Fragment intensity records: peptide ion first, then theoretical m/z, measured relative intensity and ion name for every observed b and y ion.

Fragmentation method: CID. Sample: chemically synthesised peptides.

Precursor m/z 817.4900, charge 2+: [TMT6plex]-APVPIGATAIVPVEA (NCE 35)
BEGIN PEAKS
1. 301.2073 / 3 b1
2. 318.1660 / 1 y3
3. 415.2187 / 54 y4
4. 497.3285 / 6 b3
5. 514.2871 / 39 y5
6. 594.3813 / 3 b4
7. 627.3712 / 3 y6
8. 698.4083 / 3 y7
9. 707.4653 / 6 b5
10. 764.4868 / 7 b6
11. 799.4560 / 14 y8
12. 835.5239 / 5 b7
13. 927.5146 / 1 y10
14. 936.5716 / 4 b8
15. 1007.6087 / 7 b9
16. 1120.6927 / 54 b10
17. 1137.6514 / 5 y12
18. 1219.7612 / 100 b11
19. 1316.8140 / 1 b12
20. 1333.7726 / 3 y14
END PEAKS

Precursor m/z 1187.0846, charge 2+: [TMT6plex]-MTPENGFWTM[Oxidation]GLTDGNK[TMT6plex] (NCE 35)
BEGIN PEAKS
1. 361.2107 / 5 b1
2. 376.2757 / 7 y1
3. 462.2584 / 24 b2
4. 490.3187 / 3 y2
5. 540.7815 / 1 y8++
6. 547.3401 / 100 y3
7. 662.3671 / 11 y4
8. 688.3537 / 16 b4
9. 763.4147 / 17 y5
10. 802.3967 / 12 b5
11. 859.4181 / 10 b6
12. 876.4988 / 2 y6
13. 933.5203 / 28 y7
14. 956.4590 / 7 y15++
15. 1006.4865 / 28 b7
16. 1006.9829 / 9 y16++
17. 1080.5557 / 9 y8
18. 1192.5658 / 7 b8
19. 1293.6135 / 12 b9
20. 1367.6826 / 12 y10
21. 1440.6489 / 7 b10
22. 1497.6704 / 3 b11
23. 1514.7511 / 3 y11
24. 1571.7726 / 9 y12
25. 1610.7544 / 5 b12
26. 1685.8154 / 11 y13
27. 1711.8021 / 4 b13
28. 1826.8291 / 38 b14
29. 1911.9109 / 16 y15
30. 1997.8934 / 3 b16
END PEAKS

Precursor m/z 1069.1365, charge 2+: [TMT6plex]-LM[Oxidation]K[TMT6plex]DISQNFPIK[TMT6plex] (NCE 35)
BEGIN PEAKS
1. 343.2543 / 2 b1
2. 376.2757 / 86 y1
3. 489.3598 / 5 y2
4. 586.4125 / 100 y3
5. 702.8997 / 5 b8++
6. 733.4810 / 36 y4
7. 776.4339 / 14 b9++
8. 824.9603 / 7 b10++
9. 847.5475 / 24 b3
10. 881.5023 / 29 b11++
11. 898.0131 / 26 y11++
12. 962.5745 / 48 b4
13. 975.5825 / 12 y6
14. 1075.6586 / 5 b5
15. 1162.6906 / 5 b6
16. 1175.6986 / 71 y8
17. 1290.7491 / 21 b7
18. 1404.7921 / 19 b8
19. 1551.8605 / 62 b9
20. 1647.9834 / 5 y10
21. 1761.9973 / 31 b11
22. 1795.0188 / 2 y11
END PEAKS

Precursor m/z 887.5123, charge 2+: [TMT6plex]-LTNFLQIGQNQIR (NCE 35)
BEGIN PEAKS
1. 343.2543 / 22 b1
2. 358.1959 / 4 y6++
3. 416.2616 / 11 y3
4. 444.3019 / 22 b2
5. 530.3045 / 24 y4
6. 558.3448 / 20 b3
7. 658.3631 / 18 y5
8. 665.8649 / 4 y11++
9. 705.4133 / 38 b4
10. 715.3846 / 73 y6
11. 716.3888 / 4 y12++
12. 818.4974 / 47 b5
13. 828.4686 / 53 y7
14. 946.5559 / 75 b6
15. 956.5272 / 45 y8
16. 1059.6400 / 56 b7
17. 1069.6113 / 56 y9
18. 1116.6615 / 100 b8
19. 1216.6797 / 22 y10
20. 1244.7201 / 15 b9
21. 1330.7227 / 38 y11
22. 1358.7629 / 4 b10
23. 1431.7703 / 60 y12
24. 1486.8215 / 7 b11
25. 1599.9056 / 20 b12
END PEAKS

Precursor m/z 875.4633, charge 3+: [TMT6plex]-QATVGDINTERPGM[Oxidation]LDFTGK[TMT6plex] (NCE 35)
BEGIN PEAKS
1. 358.2288 / 17 b1
2. 530.3136 / 17 b3
3. 629.3820 / 17 b4
4. 681.4133 / 100 y4
5. 683.8712 / 33 y10++
6. 707.8781 / 50 b11++
7. 801.4304 / 100 b6
8. 912.4798 / 67 y14++
9. 972.4883 / 83 b16++
10. 998.5040 / 33 y16++
11. 1048.0382 / 17 y17++
12. 1098.5620 / 17 y18++
13. 1134.0806 / 33 y19++
14. 1258.6477 / 17 b10
END PEAKS

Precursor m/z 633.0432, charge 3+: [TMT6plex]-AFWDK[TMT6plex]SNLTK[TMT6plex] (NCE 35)
BEGIN PEAKS
1. 301.2073 / 10 b1
2. 376.2757 / 8 y1
3. 448.2757 / 11 b2
4. 477.3234 / 13 y2
5. 553.8236 / 11 b5++
6. 574.8738 / 100 y6++
7. 590.4075 / 10 y3
8. 597.3396 / 6 b6++
9. 654.3611 / 16 b7++
10. 704.4504 / 8 y4
11. 710.9031 / 16 b8++
12. 725.4269 / 20 y8++
13. 749.3820 / 67 b4
14. 761.4269 / 10 b9++
15. 791.4824 / 11 y5
16. 798.9611 / 39 y9++
17. 1106.6399 / 2 b5
END PEAKS

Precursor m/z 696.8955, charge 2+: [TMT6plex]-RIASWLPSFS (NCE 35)
BEGIN PEAKS
1. 253.1183 / 7 y2
2. 340.1503 / 1 y3
3. 386.2713 / 3 b1
4. 422.2556 / 6 b5++
5. 437.2031 / 31 y4
6. 478.7976 / 22 b6++
7. 499.3554 / 11 b2
8. 527.3240 / 17 b7++
9. 550.2871 / 15 y5
10. 570.3925 / 29 b3
11. 644.3742 / 36 b9++
12. 657.4245 / 8 b4
13. 823.3985 / 1 y7
14. 843.5038 / 21 b5
15. 894.4356 / 1 y8
16. 956.5879 / 100 b6
17. 1140.6727 / 7 b8
END PEAKS

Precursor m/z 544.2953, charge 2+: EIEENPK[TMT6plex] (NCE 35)
BEGIN PEAKS
1. 243.1339 / 2 b2
2. 358.7107 / 1 y4++
3. 372.1765 / 4 b3
4. 376.2757 / 14 y1
5. 423.2319 / 5 y5++
6. 473.3285 / 100 y2
7. 479.7740 / 2 y6++
8. 501.2191 / 9 b4
9. 587.3714 / 22 y3
10. 615.2620 / 25 b5
11. 712.3148 / 2 b6
12. 716.4140 / 24 y4
13. 845.4566 / 8 y5
14. 958.5406 / 2 y6
END PEAKS

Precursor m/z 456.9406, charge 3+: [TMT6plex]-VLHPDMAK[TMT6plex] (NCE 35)
BEGIN PEAKS
1. 290.1944 / 7 b3++
2. 329.2386 / 3 b1
3. 376.2757 / 20 y1
4. 395.7202 / 70 y5++
5. 396.2343 / 100 b5++
6. 442.3227 / 15 b2
7. 447.3128 / 25 y2
8. 461.7545 / 5 b6++
9. 497.2731 / 7 b7++
10. 578.3533 / 39 y3
11. 579.3816 / 87 b3
12. 693.3802 / 13 y4
13. 790.4330 / 4 y5
14. 791.4613 / 2 b5
END PEAKS

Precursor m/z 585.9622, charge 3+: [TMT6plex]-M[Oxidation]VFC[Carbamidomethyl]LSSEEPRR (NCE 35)
BEGIN PEAKS
1. 175.1190 / 12 y1
2. 214.6400 / 100 y3++
3. 279.1613 / 45 y4++
4. 331.2201 / 1 y2
5. 343.6826 / 5 y5++
6. 377.2056 / 5 b1
7. 387.1987 / 6 y6++
8. 428.2728 / 22 y3
9. 430.7147 / 10 y7++
10. 476.2740 / 9 b2
11. 487.2567 / 8 y8++
12. 557.3154 / 8 y4
13. 567.2720 / 11 y9++
14. 623.3424 / 12 b3
15. 640.8062 / 4 y10++
16. 686.3580 / 5 y5
17. 690.3405 / 19 y11++
18. 773.3900 / 7 y6
19. 783.3731 / 19 b4
20. 791.3838 / 59 b11++
21. 860.4221 / 9 y7
22. 896.4572 / 9 b5
23. 983.4892 / 3 b6
24. 1070.5212 / 1 b7
25. 1199.5638 / 11 b8
26. 1328.6064 / 25 b9
END PEAKS

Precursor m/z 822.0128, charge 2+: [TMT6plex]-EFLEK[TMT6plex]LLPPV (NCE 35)
BEGIN PEAKS
1. 312.1918 / 18 y3
2. 553.3365 / 3 b5++
3. 609.8785 / 20 b6++
4. 666.4206 / 100 b7++
5. 714.9470 / 10 b8++
6. 748.4079 / 2 b4
7. 763.4733 / 2 b9++
8. 1218.7499 / 3 b6
9. 1331.8339 / 42 b7
END PEAKS

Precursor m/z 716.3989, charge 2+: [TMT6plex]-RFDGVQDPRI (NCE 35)
BEGIN PEAKS
1. 385.2558 / 70 y3
2. 386.2713 / 10 b1
3. 648.3667 / 8 b3
4. 650.8516 / 7 b9++
5. 784.4312 / 5 y7
6. 1046.5265 / 5 y9
7. 1047.5421 / 100 b7
END PEAKS

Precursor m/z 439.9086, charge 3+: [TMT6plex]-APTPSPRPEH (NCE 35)
BEGIN PEAKS
1. 156.0768 / 11 y1
2. 285.1194 / 6 y2
3. 301.2073 / 11 b1
4. 318.1666 / 20 y5++
5. 361.6826 / 1 y6++
6. 382.1721 / 4 y3
7. 398.2601 / 1 b2
8. 410.2090 / 18 y7++
9. 460.7329 / 1 y8++
10. 468.7769 / 9 b7++
11. 499.3078 / 51 b3
12. 509.2592 / 4 y9++
13. 517.3032 / 3 b8++
14. 538.2732 / 13 y4
15. 581.8245 / 100 b9++
16. 635.3260 / 54 y5
17. 683.3926 / 8 b5
18. 722.3580 / 5 y6
19. 819.4108 / 5 y7
END PEAKS